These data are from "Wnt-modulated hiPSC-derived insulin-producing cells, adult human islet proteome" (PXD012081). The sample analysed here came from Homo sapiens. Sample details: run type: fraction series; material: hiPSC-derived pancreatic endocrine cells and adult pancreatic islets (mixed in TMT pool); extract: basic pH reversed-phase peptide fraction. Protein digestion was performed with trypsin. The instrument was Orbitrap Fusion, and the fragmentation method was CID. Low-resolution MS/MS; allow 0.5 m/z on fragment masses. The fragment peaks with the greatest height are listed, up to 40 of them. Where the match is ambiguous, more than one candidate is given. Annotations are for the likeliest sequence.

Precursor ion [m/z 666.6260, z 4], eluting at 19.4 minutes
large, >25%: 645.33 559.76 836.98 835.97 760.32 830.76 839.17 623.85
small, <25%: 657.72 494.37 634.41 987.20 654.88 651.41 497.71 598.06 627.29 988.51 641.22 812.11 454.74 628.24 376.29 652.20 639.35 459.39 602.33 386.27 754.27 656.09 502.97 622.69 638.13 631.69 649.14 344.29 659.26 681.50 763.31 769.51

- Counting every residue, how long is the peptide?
  Peptide length = 15 residues.

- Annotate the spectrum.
  376.29,y_1
459.39,y_4++
502.97,y_5++
681.50,y_6++
497.71,y_7+++
839.17,y_9++
559.76,y_9+++
598.06,y_10+++
641.22,y_11+++
760.32,y_14+++
386.27,b_1
494.37,b_6++
830.76,b_10++

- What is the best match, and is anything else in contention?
    (+229.16)-RPMEEDGEEK(+229.16)SPSK(+229.16)K(+229.16) (confident, 99%)

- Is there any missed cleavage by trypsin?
  It contains 2, located after K10 and K14.

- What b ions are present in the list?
  b1, b6 and b10.

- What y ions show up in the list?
  y1, y4, y5, y6, y7, y9, y10, y11 and y14.